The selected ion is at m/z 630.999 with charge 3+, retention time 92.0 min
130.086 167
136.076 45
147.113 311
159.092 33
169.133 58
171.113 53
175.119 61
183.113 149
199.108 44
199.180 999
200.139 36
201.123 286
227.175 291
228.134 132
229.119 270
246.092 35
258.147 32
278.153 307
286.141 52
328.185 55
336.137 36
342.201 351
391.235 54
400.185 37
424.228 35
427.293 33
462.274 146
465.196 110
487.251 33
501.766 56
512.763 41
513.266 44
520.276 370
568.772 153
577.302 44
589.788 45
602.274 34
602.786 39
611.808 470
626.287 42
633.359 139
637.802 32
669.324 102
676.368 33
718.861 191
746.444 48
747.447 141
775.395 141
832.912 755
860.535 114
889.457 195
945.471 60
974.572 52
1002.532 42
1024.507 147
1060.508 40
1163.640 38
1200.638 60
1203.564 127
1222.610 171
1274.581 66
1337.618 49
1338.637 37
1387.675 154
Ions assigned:
* 130.086 = y1-NH3
* 147.113 = y1
* 171.113 = int(PT-CO)
* 183.113 = int(TV-H2O)
* 199.108 = int(PT)
* 199.180 = a2
* 201.123 = int(TV)
* 227.175 = b2
* 229.119 = int(LD)
* 278.153 = y2
* 286.141 = int(VDA)
* 328.185 = int(DIV)
* 342.201 = b3
* 391.235 = y3
* 462.274 = y4
* 465.196 = int(DIVD(na))
* 501.766 = y9^2+
* 577.302 = y5
* 669.324 = y12^2+
* 676.368 = y6
* 718.861 = y13^2+
* 775.395 = y14^2+
* 832.912 = y15^2+
* 889.457 = b8
* 1002.532 = y9
* 1200.638 = y11
* 1337.618 = y12
Plausible peptides:
* LLDIVDPTPQTVDALMK with a sodium ion in place of a proton (+21.982 Da) (unlocalised) (confidence 90%)

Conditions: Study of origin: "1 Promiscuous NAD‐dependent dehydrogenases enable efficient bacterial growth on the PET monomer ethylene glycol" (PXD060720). Source species: Paracoccus denitrificans SD1. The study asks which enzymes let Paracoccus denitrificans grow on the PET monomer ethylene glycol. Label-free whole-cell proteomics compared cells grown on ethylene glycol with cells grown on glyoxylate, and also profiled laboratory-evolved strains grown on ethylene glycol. Proteins were proteolysed with trypsin. Measured on Orbitrap Exploris 480 (HCD).